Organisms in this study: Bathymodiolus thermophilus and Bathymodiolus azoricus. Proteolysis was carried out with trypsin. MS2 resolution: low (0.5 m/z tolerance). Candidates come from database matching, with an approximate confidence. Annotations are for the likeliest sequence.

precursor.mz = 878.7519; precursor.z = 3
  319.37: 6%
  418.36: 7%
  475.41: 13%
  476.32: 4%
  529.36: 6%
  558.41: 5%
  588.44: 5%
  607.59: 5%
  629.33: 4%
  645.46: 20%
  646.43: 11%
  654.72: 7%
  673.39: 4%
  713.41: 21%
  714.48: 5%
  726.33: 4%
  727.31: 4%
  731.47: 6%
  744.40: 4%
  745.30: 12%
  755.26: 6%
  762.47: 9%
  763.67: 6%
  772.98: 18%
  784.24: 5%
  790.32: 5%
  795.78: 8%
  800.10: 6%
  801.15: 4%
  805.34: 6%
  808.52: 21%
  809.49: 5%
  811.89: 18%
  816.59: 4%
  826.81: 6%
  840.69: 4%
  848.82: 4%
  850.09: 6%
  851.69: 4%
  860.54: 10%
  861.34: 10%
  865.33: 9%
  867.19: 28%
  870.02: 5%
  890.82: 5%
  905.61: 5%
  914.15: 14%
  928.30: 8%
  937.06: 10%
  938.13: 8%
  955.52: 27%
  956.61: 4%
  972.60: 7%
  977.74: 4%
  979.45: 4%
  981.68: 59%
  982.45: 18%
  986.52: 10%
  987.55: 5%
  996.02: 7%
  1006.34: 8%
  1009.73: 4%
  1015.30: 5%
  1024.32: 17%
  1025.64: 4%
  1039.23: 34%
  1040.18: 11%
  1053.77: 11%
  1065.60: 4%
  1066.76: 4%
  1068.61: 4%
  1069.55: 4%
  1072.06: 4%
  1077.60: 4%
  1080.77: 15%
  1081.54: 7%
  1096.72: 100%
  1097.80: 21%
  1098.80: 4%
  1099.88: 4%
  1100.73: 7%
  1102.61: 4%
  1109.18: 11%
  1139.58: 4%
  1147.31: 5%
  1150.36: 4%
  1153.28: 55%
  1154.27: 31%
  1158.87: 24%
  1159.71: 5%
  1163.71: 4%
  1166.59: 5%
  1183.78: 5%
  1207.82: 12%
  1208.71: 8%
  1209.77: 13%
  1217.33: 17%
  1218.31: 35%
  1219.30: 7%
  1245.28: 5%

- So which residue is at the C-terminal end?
  Lysine (K).

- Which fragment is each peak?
  319.37 (y3 +DGK), 475.41 (y5 +GV), 588.44 (y6 +I), 645.46 (y7 +G), 808.52 (y8 +Y), 955.52 (y9 +F), 1068.61 (y10 +I), 1183.78 (y11 +D), 850.09 (y16++), 937.06 (y18++ +SS), 762.47 (b8), 914.15 (b18++), 1024.32 (b20++ +YG), 1080.77 (b21++ +I), 1158.87 (b23++ +GV), 744.40 (b8-H2O), 986.52 (y19++ or b19-H2O++), 1109.18 (y22++ or b22++), 476.32 (y5 13C), 646.43 (y7 13C), 809.49 (y8 13C), 956.61 (y9 13C)

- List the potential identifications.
  TTNTSTGVSSELDGTDIFYGIGVDGK
Assignment confidence: 0.99

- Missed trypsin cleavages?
  It has none.

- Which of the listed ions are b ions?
  b8, b18, b20, b21 and b23.

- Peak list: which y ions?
  y3, y5, y6, y7, y8, y9, y10, y11, y16 and y18.